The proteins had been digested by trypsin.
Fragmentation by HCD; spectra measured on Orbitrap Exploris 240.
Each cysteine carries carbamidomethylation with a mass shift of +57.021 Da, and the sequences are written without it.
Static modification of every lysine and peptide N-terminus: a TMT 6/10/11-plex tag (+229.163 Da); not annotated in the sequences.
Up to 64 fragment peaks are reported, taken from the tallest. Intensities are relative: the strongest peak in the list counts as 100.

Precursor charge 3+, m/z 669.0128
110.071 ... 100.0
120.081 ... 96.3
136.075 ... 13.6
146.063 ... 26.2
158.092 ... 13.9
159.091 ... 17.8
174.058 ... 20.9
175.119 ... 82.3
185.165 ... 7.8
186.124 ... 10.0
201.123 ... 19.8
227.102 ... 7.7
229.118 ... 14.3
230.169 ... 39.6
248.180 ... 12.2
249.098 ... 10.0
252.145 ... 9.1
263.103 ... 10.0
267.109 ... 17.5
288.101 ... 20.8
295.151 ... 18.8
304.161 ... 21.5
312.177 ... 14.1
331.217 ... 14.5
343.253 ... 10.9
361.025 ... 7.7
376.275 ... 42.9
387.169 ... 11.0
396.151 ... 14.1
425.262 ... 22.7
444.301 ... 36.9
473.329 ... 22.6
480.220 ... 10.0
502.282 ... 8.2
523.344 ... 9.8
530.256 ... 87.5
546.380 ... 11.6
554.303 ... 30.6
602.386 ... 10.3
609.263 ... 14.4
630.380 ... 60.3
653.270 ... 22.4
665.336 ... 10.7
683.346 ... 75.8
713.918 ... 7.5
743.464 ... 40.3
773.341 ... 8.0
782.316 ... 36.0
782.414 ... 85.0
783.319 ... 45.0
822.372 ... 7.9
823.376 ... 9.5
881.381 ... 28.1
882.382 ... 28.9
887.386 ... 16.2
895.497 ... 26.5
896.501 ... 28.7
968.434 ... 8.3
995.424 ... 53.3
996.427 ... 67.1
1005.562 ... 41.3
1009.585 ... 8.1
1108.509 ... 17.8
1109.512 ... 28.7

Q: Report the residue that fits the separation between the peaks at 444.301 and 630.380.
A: Observed difference: 186.079. Matching residue: tryptophan (W). Residue mass: 186.079.

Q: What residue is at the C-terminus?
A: Arginine, R.

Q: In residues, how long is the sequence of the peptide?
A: Residue count: 14.

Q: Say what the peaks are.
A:
175.119: y1 +R
304.161: y2 +E
530.256: y4 +PE
773.341: y6 +QD
887.386: y7 +N
331.217: b1 +T
444.301: b2 +L
630.380: b3 +W
743.464: b4 +L
1005.562: b6 +FD
158.092: y1-NH3
602.386: a3
120.081: Imm-F
159.091: Imm-W
230.169: whole tag

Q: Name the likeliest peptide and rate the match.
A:
1. TLWLFDINQDPEER | firm

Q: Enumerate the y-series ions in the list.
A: y1, y2, y4, y6 and y7.